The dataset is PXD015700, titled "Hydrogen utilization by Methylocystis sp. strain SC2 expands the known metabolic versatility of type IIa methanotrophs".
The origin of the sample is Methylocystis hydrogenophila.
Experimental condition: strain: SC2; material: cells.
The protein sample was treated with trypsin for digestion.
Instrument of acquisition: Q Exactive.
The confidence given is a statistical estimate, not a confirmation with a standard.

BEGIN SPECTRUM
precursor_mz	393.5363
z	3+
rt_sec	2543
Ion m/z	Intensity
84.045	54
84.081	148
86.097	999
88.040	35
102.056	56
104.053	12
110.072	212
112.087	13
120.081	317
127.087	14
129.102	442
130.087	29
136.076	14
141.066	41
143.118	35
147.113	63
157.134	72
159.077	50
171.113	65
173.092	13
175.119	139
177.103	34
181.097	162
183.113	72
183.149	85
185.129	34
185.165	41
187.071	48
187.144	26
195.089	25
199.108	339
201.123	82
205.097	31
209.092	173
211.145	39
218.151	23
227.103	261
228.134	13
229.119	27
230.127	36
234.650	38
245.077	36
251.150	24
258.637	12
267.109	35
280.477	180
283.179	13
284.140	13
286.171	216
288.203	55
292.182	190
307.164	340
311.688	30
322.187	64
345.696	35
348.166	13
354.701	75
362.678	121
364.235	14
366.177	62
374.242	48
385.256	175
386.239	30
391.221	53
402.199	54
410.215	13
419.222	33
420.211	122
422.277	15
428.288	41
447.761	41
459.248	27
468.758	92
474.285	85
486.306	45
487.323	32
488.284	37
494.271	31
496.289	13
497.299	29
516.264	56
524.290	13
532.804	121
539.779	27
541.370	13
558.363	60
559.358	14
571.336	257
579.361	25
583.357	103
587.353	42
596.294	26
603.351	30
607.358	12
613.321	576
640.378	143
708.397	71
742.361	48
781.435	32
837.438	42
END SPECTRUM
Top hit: EPLPEPGHFR - 0.99
Calculated mass: 1177.5880 Da
Mass error: -0.8 ppm
Intensity explained: 50%
Cleavages seen: 8 of 9
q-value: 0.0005
Observed mass: 1177.587 Da
Stretches of unproven order: E1-P2
Peak annotations: 84.05 [imm. E-H2O], 86.10 [imm. L/I], 102.06 [a1], 110.07 [imm. H], 112.09 [imm. R-NH3], 120.08 [imm. F], 175.12 [y1], 183.15 [internal PL-CO], 195.09 [internal GH], 199.11 [a2], 209.09 [b2-H2O], 211.15 [internal PL], 227.10 [b2], 230.13 [y3++], 258.64 [y4++], 280.48 [y7+++], 307.16 [y5++], 322.19 [y2], 362.68 [y6-H2O++], 420.21 [y7++], 459.25 [y3], 516.26 [y4], 596.29 [y5-NH3], 613.32 [y5], 742.36 [y6]